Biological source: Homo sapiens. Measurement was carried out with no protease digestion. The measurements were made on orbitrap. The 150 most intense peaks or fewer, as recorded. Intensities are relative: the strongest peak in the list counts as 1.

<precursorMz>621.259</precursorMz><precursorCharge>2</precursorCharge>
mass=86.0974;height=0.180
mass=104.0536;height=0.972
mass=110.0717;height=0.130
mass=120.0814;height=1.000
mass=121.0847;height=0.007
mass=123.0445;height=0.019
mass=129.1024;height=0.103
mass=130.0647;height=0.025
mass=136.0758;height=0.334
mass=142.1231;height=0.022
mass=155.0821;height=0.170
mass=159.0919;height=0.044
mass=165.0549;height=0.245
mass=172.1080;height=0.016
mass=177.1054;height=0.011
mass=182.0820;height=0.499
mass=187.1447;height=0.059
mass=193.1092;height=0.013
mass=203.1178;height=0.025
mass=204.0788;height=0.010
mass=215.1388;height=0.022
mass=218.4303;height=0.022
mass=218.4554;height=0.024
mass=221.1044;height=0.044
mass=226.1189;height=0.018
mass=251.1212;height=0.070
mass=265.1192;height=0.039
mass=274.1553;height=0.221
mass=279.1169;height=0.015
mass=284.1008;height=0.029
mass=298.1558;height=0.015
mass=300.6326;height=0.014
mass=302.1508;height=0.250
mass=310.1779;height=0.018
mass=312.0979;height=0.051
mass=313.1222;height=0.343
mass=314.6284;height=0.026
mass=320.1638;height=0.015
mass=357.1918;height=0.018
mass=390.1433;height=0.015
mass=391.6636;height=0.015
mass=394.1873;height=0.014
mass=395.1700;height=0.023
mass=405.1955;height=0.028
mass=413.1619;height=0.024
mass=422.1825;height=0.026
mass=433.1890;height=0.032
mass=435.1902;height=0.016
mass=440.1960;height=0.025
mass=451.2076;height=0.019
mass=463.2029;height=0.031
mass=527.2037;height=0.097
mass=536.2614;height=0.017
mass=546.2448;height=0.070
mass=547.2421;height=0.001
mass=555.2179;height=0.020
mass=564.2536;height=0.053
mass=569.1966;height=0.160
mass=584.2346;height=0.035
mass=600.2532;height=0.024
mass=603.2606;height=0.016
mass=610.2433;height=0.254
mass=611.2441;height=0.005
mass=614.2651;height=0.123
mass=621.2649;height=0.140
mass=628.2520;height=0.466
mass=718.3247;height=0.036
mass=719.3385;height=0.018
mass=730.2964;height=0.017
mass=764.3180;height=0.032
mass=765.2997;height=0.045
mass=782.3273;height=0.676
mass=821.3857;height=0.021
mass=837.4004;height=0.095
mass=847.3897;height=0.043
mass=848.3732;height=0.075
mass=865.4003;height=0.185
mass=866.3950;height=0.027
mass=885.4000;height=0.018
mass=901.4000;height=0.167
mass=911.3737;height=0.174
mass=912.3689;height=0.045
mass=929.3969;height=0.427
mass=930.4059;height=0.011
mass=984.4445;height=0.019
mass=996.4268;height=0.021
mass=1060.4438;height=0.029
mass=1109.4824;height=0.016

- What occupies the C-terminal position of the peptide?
  Y, tyrosine.

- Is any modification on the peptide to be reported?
  Yes. To be listed: oxidation on M2.

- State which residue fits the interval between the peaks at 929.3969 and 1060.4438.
  A difference of 131.0469 is observed; it matches methionine (M), residue mass 131.0405.

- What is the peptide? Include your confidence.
  HM(+15.99)QNTPGFMY [almost certain, 99%]

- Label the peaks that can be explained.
  120.0814 Imm-F, 104.0536 Imm-M, 782.3273 b7+, 182.0820 y1+, 628.2520 b5+, 929.3969 b8+, 313.1222 y2+, 136.0758 Imm-Y, 610.2433 b5-H2O+, 302.1508 PGF internal, 865.4003 b8-CH4SO+, 155.0821 PG internal, 901.4000 a8+, 110.0717 Imm-H, 614.2651 y5+, 527.2037 b4+, 251.1212 FM-CO internal, 564.2536 b5-CH4SO+, 765.2997 b7-NH3+, 221.1044 b2-CH4SO+, 718.3247 b7-CH4SO+, 433.1890 PGFM internal, 764.3180 b7-H2O+, 463.2029 b4-CH4SO+, 1060.4438 b9+, 314.6284 b5++, 413.1619 b3+, 600.2532 a5+, 390.1433 M(+15.99)QN internal, 279.1169 FM internal, 391.6636 b7++, 930.4059 b8+ isotope, 121.0847 Imm-F isotope, 611.2441 b5-H2O+ isotope